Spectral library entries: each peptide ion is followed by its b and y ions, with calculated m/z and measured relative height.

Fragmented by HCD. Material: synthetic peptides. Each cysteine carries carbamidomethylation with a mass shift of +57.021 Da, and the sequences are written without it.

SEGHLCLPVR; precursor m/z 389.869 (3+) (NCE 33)
m/z 175.12, intensità 44 "y1"; m/z 186.12, intensità 12 "y3++"; m/z 217.08, intensità 11 "b2"; m/z 274.19, intensità 13 "y2"; m/z 371.24, intensità 100 "y3"; m/z 411.16, intensità 12 "b4"; m/z 447.75, intensità 15 "y7++"; m/z 476.26, intensità 10 "y8++";
m/z 484.32, intensità 21 "y4"; m/z 524.25, intensità 11 "b5"; m/z 540.78, intensità 3 "y9++"; m/z 644.35, intensità 57 "y5"; m/z 684.28, intensità 10 "b6"; m/z 757.44, intensità 56 "y6"

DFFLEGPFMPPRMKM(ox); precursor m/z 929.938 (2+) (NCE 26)
m/z 166.05, intensità 6 "y1"; m/z 263.10, intensità 21 "b2"; m/z 410.17, intensità 64 "b3"; m/z 523.26, intensità 27 "b4"; m/z 575.78, intensità 9 "y9++"; m/z 604.29, intensità 18 "y10++"; m/z 652.30, intensità 18 "b5"; m/z 668.81, intensità 15 "y11++";
m/z 678.34, intensità 6 "y5"; m/z 709.32, intensità 15 "b6"; m/z 725.36, intensità 21 "y12++"; m/z 775.40, intensità 100 "y6"; m/z 798.89, intensità 21 "y13++"; m/z 847.42, intensità 3 "b14++"; m/z 872.42, intensità 15 "y14++"; m/z 906.44, intensità 12 "y7";
m/z 953.44, intensità 15 "b8"; m/z 1084.48, intensità 15 "b9"; m/z 1150.56, intensità 36 "y9"; m/z 1207.58, intensità 55 "y10"; m/z 1336.62, intensità 18 "y11"; m/z 1449.71, intensità 3 "y12"

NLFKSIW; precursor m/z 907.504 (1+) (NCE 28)
m/z 205.10, intensità 10 "y1"; m/z 228.13, intensità 53 "b2"; m/z 318.18, intensità 4 "y2"; m/z 375.20, intensità 100 "b3"; m/z 503.30, intensità 25 "b4"; m/z 533.31, intensità 61 "y4"; m/z 590.33, intensità 92 "b5"; m/z 680.38, intensità 37 "y5";
m/z 703.41, intensità 82 "b6"; m/z 793.46, intensità 6 "y6"

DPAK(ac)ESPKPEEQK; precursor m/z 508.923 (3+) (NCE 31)
m/z 147.11, intensità 12 "y1"; m/z 213.09, intensità 23 "b2"; m/z 275.17, intensità 15 "y2"; m/z 284.12, intensità 11 "b3"; m/z 315.66, intensità 13 "y5++"; m/z 379.71, intensità 2 "y6++"; m/z 404.21, intensità 4 "y3"; m/z 428.23, intensità 11 "y7++";
m/z 454.23, intensità 11 "b4"; m/z 471.75, intensità 30 "y8++"; m/z 533.26, intensità 3 "y4"; m/z 536.27, intensità 24 "y9++"; m/z 583.27, intensità 5 "b5"; m/z 621.32, intensità 87 "y10++"; m/z 625.80, intensità 2 "b11++"; m/z 630.31, intensità 59 "y5";
m/z 656.84, intensità 100 "y11++"; m/z 670.30, intensità 5 "b6"; m/z 705.37, intensità 12 "y12++"; m/z 758.40, intensità 3 "y6"; m/z 855.46, intensità 13 "y7"; m/z 942.49, intensità 10 "y8"; m/z 1071.53, intensità 9 "y9"

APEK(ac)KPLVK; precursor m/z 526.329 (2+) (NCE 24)
m/z 147.11, intensità 16 "y1"; m/z 169.10, intensità 9 "b2"; m/z 246.18, intensità 6 "y2"; m/z 298.14, intensità 6 "b3"; m/z 377.76, intensità 1 "y6++"; m/z 403.74, intensità 1 "b7++"; m/z 442.28, intensità 12 "y7++"; m/z 453.28, intensità 11 "b8++";
m/z 456.32, intensità 14 "y4"; m/z 468.25, intensità 8 "b4"; m/z 490.81, intensità 100 "y8++"; m/z 584.41, intensità 8 "y5"; m/z 596.34, intensità 9 "b5"; m/z 754.52, intensità 13 "y6"; m/z 806.48, intensità 6 "b7"; m/z 883.56, intensità 17 "y7";
m/z 905.55, intensità 21 "b8"; m/z 980.61, intensità 1 "y8"

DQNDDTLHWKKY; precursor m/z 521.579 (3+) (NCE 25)
m/z 182.08, intensità 4 "y1"; m/z 244.09, intensità 27 "b2"; m/z 310.18, intensità 5 "y2"; m/z 358.14, intensità 1 "b3"; m/z 381.21, intensità 3 "y5++"; m/z 437.75, intensità 2 "y6++"; m/z 438.27, intensità 2 "y3"; m/z 488.27, intensità 7 "y7++";
m/z 545.79, intensità 9 "y8++"; m/z 603.30, intensità 19 "y9++"; m/z 624.35, intensità 3 "y4"; m/z 660.32, intensità 100 "y10++"; m/z 691.33, intensità 2 "b11++"; m/z 761.41, intensità 2 "y5"

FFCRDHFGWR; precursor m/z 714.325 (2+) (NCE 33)
m/z 175.12, intensità 62 "y1"; m/z 295.14, intensità 5 "b2"; m/z 361.20, intensità 5 "y2"; m/z 418.22, intensità 19 "y3"; m/z 432.18, intensità 8 "b6++"; m/z 455.17, intensità 3 "b3"; m/z 487.24, intensità 5 "y7++"; m/z 505.72, intensità 5 "b7++";
m/z 534.23, intensità 19 "b8++"; m/z 565.29, intensità 22 "y4"; m/z 567.26, intensità 8 "y8++"; m/z 611.28, intensità 8 "b4"; m/z 627.27, intensità 5 "b9++"; m/z 640.79, intensità 8 "y9++"; m/z 702.35, intensità 100 "y5"; m/z 726.30, intensità 86 "b5";
m/z 817.37, intensità 22 "y6"; m/z 863.36, intensità 19 "b6"; m/z 1010.43, intensità 8 "b7"; m/z 1067.45, intensità 8 "b8"; m/z 1253.53, intensità 8 "b9"